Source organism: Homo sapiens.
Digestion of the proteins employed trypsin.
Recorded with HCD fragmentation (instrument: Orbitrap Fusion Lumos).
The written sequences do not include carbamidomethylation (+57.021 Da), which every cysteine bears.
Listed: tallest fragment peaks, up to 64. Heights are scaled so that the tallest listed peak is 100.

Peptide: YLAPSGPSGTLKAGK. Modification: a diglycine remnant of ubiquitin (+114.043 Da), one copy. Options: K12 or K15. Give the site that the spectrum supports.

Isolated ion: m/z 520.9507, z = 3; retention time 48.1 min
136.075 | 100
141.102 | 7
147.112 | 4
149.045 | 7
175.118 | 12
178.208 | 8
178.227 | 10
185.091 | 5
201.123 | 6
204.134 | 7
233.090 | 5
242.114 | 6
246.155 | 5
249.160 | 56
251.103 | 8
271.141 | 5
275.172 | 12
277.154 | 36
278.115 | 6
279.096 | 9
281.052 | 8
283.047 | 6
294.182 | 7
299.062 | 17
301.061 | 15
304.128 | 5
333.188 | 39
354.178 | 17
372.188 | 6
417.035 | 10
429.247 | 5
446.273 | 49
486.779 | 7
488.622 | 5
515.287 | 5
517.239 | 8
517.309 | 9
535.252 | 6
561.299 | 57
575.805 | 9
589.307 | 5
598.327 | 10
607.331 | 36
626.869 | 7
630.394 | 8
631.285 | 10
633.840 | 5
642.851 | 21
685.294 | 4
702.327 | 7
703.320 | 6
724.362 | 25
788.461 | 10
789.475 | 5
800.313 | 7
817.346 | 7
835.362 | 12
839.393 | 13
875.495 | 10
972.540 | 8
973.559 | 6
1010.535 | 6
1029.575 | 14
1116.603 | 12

Placement on K12 fits y1 at 147.112, y2 at 204.134 and y3 at 275.172; placement on K15 does not. The site is K12, that is, YLAPSGPSGTLK[GG]AGK.

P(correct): 99%
Assigned peaks:
* 136.075 = imm(Y)
* 147.112 = y1
* 185.091 = internal PS
* 204.134 = y2
* 242.114 = internal PSG
* 249.160 = a2
* 275.172 = y3
* 277.154 = b2
* 429.247 = y8-H2O²⁺
* 486.779 = y9²⁺
* 515.287 = y10²⁺
* 517.309 = y4
* 561.299 = a6
* 589.307 = b6
* 598.327 = y12-H2O²⁺
* 607.331 = y12²⁺
* 630.394 = y5
* 633.840 = y13-H2O²⁺
* 642.851 = y13²⁺
* 788.461 = y7
* 875.495 = y8
* 972.540 = y9
* 1029.575 = y10
* 1116.603 = y11